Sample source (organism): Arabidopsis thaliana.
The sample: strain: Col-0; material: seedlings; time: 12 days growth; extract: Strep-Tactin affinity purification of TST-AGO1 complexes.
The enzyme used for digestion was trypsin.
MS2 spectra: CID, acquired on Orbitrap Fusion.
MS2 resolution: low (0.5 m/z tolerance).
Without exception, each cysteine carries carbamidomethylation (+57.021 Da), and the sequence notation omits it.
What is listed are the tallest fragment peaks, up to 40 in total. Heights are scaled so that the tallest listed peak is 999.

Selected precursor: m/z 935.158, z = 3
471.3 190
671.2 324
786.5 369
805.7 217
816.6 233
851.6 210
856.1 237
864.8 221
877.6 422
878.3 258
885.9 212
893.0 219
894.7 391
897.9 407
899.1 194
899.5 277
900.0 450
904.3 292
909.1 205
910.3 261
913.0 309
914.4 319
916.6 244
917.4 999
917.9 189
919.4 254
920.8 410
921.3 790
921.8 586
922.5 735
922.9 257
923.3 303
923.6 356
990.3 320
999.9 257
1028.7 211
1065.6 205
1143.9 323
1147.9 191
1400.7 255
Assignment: AFEEAEKNAPSIIFIDEIDSIAPKR, 90%
Molecular formula: C126H199N31O41
Cleavages seen: 10 of 24
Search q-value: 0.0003
Precursor neutral mass: 2802.452 Da
Assignments: 471.3 = y4, 671.2 = y6, 786.5 = y7, 899.5 = y8, 919.4 = b8, 990.3 = b9, 999.9 = y18 2+, 1028.7 = y9, 1143.9 = y10, 1400.7 = b13